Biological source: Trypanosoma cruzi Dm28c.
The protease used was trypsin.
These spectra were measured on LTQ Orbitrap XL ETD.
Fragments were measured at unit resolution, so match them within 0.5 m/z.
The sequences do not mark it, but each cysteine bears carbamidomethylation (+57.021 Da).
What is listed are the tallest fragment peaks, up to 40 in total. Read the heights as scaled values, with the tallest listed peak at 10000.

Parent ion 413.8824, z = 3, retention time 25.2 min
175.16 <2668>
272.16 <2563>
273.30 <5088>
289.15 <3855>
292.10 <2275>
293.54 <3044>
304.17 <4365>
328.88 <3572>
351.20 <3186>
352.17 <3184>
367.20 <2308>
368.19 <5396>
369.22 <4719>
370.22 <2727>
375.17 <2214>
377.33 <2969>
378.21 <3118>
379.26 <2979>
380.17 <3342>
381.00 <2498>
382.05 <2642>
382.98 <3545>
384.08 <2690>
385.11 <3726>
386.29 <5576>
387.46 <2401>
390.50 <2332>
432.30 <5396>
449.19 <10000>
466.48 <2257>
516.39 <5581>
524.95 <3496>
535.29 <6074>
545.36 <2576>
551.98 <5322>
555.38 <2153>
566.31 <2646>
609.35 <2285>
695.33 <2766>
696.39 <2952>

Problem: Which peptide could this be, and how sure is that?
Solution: HAVEEELKER (prob. 99%)

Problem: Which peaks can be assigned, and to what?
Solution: y1 175.16; y2 304.17; y3 432.30; y4 545.36; y8(2+) 516.39; y9(2+) 551.98; b5 566.31; b6 695.33